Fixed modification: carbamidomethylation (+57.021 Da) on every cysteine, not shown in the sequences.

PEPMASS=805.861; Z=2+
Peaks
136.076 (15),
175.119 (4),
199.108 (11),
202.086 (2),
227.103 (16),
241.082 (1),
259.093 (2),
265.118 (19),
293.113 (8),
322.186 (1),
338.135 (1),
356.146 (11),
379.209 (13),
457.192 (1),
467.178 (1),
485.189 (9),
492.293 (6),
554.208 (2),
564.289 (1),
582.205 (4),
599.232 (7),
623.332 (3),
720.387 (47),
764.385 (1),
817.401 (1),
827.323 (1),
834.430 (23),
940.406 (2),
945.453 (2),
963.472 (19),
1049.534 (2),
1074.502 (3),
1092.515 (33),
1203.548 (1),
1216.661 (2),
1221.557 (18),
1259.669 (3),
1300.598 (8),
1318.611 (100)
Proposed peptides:
1. YEPEEENPMLGFR - 99%
Formula: C71H103N17O24S; Matched intensity: 95%; Bond coverage: 11 of 12; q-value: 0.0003; Order not fixed by the main ion series: Y1-E2
Identified fragments: imm. Y = 136.076, y1 = 175.119, internal-EP-CO = 199.108, internal-EP = 227.103, internal-EE-H2O = 241.082, internal-EE = 259.093, a2 = 265.118, b2 = 293.113, y2 = 322.186, internal-EPE-H2O = 338.135, internal-EPE = 356.146, y3 = 379.209, internal-EPEE = 485.189, y4 = 492.293, internal-PEEEN = 599.232, y5 = 623.332, y6 = 720.387, y7-NH3 = 817.401, y7 = 834.430, y8-H2O = 945.453, y8 = 963.472, y9-H2O = 1074.502, y9 = 1092.515, y10-H2O = 1203.548, y10 = 1221.557, y11-H2O = 1300.598, y11 = 1318.611

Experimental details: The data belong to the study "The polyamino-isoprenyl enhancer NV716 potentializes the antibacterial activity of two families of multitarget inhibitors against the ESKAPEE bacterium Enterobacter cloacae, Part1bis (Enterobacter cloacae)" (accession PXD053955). Sample: Enterobacter cloacae. Experimental condition: strain: ATCC 23355; material: cell lysate; extract: streptavidin enrichment of click-labelled proteins. The proteins were cleaved with trypsin. Which instrument? Q Exactive Plus. Note that fragments of known charge are reported as if singly charged.